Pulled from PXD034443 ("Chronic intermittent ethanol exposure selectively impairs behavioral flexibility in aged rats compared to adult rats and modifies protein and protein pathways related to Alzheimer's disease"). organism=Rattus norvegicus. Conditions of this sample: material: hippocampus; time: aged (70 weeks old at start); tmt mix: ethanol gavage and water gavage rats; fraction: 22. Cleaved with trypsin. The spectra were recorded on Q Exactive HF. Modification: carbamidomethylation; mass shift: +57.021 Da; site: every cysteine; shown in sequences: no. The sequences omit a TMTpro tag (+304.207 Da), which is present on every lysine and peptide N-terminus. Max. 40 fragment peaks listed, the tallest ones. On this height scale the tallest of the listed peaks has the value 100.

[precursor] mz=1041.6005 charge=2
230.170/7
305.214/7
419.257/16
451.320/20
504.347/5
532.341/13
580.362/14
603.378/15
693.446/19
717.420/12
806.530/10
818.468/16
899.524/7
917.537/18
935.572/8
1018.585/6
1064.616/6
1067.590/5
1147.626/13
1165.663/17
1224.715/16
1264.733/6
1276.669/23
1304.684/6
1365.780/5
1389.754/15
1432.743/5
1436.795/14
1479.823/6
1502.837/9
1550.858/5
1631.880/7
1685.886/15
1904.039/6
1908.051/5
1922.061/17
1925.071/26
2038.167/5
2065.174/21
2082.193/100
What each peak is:
2082.193 precursor
1276.669 b9
451.320 y1
693.446 y3
917.537 b6
1165.663 y7
419.257 b1
818.468 b5
603.378 b3
1389.754 b10
580.362 y2
1147.626 b8
532.341 b2
717.420 b4
806.530 y4
1502.837 b11
935.572 y5
899.524 b6-H2O
305.214 cleaved tag
1631.880 b12
1064.616 y6
1479.823 y10
1264.733 y8
1018.585 b7
504.347 a2
1550.858 y11
1365.780 y9
Interpretation: NLANTVTEEILEK
Certainty: almost certain, 99%
Mods: only the fixed ones; Elemental formula: C79[13C]14H158N18[15N]4O30; Calculated mass: 2081.1865 Da; Explained intensity: 73%; Bond coverage: 12 of 12; Order not shown by the fragments: none